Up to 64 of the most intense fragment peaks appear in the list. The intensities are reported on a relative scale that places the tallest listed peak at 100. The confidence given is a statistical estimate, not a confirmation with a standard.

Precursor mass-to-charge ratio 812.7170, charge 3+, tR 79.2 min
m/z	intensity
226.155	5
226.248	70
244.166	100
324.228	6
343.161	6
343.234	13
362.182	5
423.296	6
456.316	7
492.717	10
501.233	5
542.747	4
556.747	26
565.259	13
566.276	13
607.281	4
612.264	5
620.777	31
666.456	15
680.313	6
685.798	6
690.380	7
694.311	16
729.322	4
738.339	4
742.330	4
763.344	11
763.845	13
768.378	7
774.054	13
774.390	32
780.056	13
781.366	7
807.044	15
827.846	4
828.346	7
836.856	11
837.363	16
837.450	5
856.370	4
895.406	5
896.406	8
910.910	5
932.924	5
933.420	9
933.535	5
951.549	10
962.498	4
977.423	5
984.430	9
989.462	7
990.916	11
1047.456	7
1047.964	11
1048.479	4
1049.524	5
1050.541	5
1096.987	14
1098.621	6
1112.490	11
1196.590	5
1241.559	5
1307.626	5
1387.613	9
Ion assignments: {"y2": 244.166, "y3": 343.234, "y4": 456.316, "y6": 666.456, "y8": 962.498, "y9": 1049.524, "y10": 1196.590, "b3": 362.182, "b6": 742.330, "b7": 856.370, "b8": 984.430, "b8^2": 492.717, "b9": 1112.490, "b9^2": 556.747, "b10^2": 620.777, "b11": 1387.613, "b11^2": 694.311, "b16^2": 990.916, "b17^2": 1047.456, "b18^2": 1096.987, "y2-18": 226.155, "y9-98": 951.549, "y10-98": 1098.621, "y11-17": 1307.626, "b10-17^2": 612.264, "b11-17^2": 685.798, "b14-98^2": 836.856, "parent-98^3": 780.056, "parent-17^3": 807.044, "internal-PIL": 324.228, "internal-PILV": 423.296, "b14-98^2 M+1": 837.363, "b17^2 M+1": 1047.964}
First choice: (-17.03)-QLHQDHNQQQFSS(+79.97)EPILVPK (prob. 95%); or (-17.03)-QLHQDHNQQQFS(+79.97)SEPILVPK (prob. 5%)
Mods: cyclisation to pyroglutamate on the N-terminus and phosphorylation on S13
Formula: C104H159N30O36P
Calculated monoisotopic mass: 2435.1271 Da
Precursor error: +0.9 ppm
Precursor neutral mass: 2435.129 Da

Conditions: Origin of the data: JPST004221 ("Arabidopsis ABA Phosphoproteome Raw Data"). The analysed material came from Arabidopsis thaliana. Recorded for this sample: strain: Col-0; genotype: wild type; material: shoot; treatment: abscisic acid (ABA); dose: 50 µM; time: 90 min; extract: phosphopeptide enrichment (HAMMOC). The peptides come from proteins digested with trypsin. Acquired on Q Exactive with HCD.